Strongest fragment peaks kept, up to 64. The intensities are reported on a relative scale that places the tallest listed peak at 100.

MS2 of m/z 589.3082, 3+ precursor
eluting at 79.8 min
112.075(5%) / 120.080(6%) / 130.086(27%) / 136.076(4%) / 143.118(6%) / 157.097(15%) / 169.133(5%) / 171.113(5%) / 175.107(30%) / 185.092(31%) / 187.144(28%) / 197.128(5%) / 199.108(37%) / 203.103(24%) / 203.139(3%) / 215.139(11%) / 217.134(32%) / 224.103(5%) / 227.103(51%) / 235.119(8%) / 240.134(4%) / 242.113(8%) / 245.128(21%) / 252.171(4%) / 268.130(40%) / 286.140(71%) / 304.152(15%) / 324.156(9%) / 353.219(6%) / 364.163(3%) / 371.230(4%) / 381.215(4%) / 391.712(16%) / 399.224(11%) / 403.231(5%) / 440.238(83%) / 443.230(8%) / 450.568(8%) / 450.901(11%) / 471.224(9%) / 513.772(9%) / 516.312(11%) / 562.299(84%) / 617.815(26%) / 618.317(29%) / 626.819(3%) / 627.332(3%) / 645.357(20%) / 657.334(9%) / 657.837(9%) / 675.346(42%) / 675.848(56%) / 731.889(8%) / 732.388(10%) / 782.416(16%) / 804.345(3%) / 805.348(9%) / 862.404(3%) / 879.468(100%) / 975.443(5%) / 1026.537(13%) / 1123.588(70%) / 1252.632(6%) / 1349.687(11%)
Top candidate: TTTLPEPFPHELVER
How sure: near certain, 99%
Calculated mass: 1764.9046 Da | Explained intensity: 83% | Bond coverage: 12 of 14
Fragment assignments:
m/z 403.231: y3
m/z 516.312: y4
m/z 645.357: y5
m/z 782.416: y6
m/z 391.712: y6(2+)
m/z 879.468: y7
m/z 440.238: y7(2+)
m/z 1026.537: y8
m/z 513.772: y8(2+)
m/z 1123.588: y9
m/z 562.299: y9(2+)
m/z 1252.632: y10
m/z 626.819: y10(2+)
m/z 1349.687: y11
m/z 675.346: y11(2+)
m/z 203.103: b2
m/z 304.152: b3
m/z 731.889: b13(2+)
m/z 617.815: y10-18(2+)
m/z 185.092: b2-18
m/z 286.140: b3-18
m/z 399.224: b4-18
m/z 175.107: a2
m/z 187.144: internal-TL-28
m/z 197.128: internal-TL-18
m/z 199.108: internal-PE-28
m/z 215.139: internal-TL
m/z 217.134: internal-PF-28
m/z 227.103: internal-PE
m/z 235.119: internal-PH
m/z 245.128: internal-PF
m/z 324.156: internal-PEP
m/z 364.163: internal-PHE
m/z 471.224: internal-PEPF
m/z 120.080: immonium F
m/z 618.317: y10-18(2+) iso1
m/z 675.848: y11(2+) iso1
m/z 732.388: b13(2+) iso1

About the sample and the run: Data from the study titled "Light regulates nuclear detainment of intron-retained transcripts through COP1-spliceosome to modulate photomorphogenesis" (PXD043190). The sample is from Arabidopsis thaliana. Recorded for this sample: genotype: DCS3 overexpression (HA tag); treatment: immunoprecipitation bait DCS3 (HA tag). Digest: trypsin. Fragmentation: HCD; instrument: Orbitrap Fusion.